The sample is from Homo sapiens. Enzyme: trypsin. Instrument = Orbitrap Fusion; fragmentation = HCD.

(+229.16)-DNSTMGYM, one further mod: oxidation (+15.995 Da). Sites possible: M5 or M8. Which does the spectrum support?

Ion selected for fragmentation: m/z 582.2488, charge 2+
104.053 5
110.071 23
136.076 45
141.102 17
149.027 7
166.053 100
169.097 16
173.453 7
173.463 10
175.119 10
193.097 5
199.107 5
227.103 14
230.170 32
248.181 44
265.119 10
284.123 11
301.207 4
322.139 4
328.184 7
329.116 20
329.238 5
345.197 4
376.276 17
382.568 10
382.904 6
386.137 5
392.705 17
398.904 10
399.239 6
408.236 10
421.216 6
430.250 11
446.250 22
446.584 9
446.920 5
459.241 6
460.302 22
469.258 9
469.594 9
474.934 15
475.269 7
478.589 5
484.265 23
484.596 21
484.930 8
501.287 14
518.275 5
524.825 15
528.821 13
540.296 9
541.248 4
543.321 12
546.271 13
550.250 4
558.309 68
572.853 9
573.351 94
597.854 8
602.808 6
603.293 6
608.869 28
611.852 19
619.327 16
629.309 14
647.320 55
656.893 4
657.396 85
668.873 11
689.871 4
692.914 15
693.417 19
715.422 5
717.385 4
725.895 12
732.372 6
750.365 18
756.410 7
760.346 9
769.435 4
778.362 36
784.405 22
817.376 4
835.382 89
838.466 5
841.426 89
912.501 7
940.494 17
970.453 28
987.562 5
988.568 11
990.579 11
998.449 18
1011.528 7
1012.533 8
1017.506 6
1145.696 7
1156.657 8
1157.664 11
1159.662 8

Placement on M8 fits y1 at 166.053, b5 at 778.362 and b6 at 835.382; placement on M5 does not. M8 is the modified position, so the peptide reads (+229.16)-DNSTMGYM(+15.99).

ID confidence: almost certain, 99%
Annotated peaks:
  104.053 imm. M
  136.076 imm. Y
  166.053 y1
  230.170 intact tag
  265.119 y2-CH4SO
  322.139 y3-CH4SO
  329.116 y2
  345.197 b1
  386.137 y3
  459.241 b2
  518.275 a3
  546.271 b3
  550.250 parent-CH4SO++
  619.327 a4
  629.309 b4-H2O
  647.320 b4
  750.365 a5
  760.346 b5-H2O
  778.362 b5
  817.376 b6-H2O
  835.382 b6
  970.453 a7
  998.449 b7